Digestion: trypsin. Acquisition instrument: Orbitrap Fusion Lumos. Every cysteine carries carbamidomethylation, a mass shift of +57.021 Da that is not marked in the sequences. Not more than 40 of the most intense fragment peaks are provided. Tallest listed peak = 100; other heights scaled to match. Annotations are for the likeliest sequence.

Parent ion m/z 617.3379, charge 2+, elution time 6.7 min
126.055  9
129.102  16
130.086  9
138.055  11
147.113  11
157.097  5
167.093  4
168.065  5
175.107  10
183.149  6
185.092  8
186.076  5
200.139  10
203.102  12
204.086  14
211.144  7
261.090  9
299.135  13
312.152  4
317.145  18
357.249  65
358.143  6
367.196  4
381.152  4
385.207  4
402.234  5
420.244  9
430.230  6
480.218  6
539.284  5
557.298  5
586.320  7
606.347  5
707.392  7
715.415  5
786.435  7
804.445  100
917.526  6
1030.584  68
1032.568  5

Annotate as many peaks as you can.
804.45 is y8, 317.15 is b3, 129.10 is y1-H2O, 299.14 is b3-H2O, 203.10 is b2, 147.11 is y1, 175.11 is a2, 130.09 is y1-NH3, 420.24 is y4, 185.09 is b2-H2O, 211.14 is internal LP, 786.44 is y8-H2O, 707.39 is y7, 183.15 is internal LP-CO, 430.23 is b4, 917.53 is y9, 606.35 is y6, 402.23 is y4-H2O, 385.21 is internal PTSV

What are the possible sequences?
TTNLPTSVTATK
Confidence: 99%

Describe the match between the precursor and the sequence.
The theoretical value, m/z 617.3379, yields a relative error of 0.0 ppm.

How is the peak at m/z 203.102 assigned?
m/z 203.102 is b2: the first 2 residues (TT), charge 1+.